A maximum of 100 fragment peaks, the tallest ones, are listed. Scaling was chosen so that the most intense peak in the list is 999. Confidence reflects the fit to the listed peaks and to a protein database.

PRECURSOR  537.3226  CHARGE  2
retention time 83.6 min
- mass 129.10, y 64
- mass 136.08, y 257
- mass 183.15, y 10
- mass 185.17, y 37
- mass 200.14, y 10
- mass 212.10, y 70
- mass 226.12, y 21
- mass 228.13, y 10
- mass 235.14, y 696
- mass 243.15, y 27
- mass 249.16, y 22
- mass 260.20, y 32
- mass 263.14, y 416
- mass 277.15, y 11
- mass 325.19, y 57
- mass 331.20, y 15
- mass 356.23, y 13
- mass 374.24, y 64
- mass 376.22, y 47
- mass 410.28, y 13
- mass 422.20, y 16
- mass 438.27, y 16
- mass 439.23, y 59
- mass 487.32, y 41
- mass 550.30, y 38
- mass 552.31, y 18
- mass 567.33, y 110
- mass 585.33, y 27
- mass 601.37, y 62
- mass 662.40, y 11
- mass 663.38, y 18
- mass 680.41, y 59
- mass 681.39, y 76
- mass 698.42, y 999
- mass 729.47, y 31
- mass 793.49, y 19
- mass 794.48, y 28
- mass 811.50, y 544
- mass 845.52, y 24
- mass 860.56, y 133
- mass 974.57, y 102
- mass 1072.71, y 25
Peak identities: 260.20 [y2 +KI], 374.24 [y3 +N], 487.32 [y4 +I], 601.37 [y5 +N], 698.42 [y6 +P], 811.50 [y7 +L], 974.57 [y8 +Y], 263.14 [b2 +VY], 376.22 [b3 +L], 356.23 [y3-H2O], 681.39 [y6-NH3], 794.48 [y7-NH3], 235.14 [a2], 200.14 [internal-NI-CO], 212.10 [internal-PN], 228.13 [internal-NI], 243.15 [internal-NK], 249.16 [internal-YL-CO], 277.15 [internal-YL], 325.19 [internal-LPN], 438.27 [internal-LPNI], 439.23 [internal-PNIN], 567.33 [internal-PNINK], 136.08 [Imm-Y]
Candidate: VYLPNINKI, very high
Theoretical neutral mass: 1072.6281 Da
Backbone bonds with an ion: 7 of 8
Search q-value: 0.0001
Source protein: Rho-related BTB domain-containing protein 1 (RHOBTB1, O94844)
Residues: 526-534
Organism: Homo sapiens

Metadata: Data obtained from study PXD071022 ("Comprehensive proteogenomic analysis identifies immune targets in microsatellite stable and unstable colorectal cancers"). The sample derives from Homo sapiens. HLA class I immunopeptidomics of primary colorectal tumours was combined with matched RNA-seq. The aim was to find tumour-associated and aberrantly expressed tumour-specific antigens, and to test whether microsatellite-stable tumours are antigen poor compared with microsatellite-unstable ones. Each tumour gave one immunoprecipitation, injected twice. Experimental condition: material: primary tumor tissue (colon); clinical group: colorectal adenocarcinoma; extract: HLA class I peptides (W6/32 immunoprecipitation). Protease: none. The mass spectrometer was Orbitrap Ascend.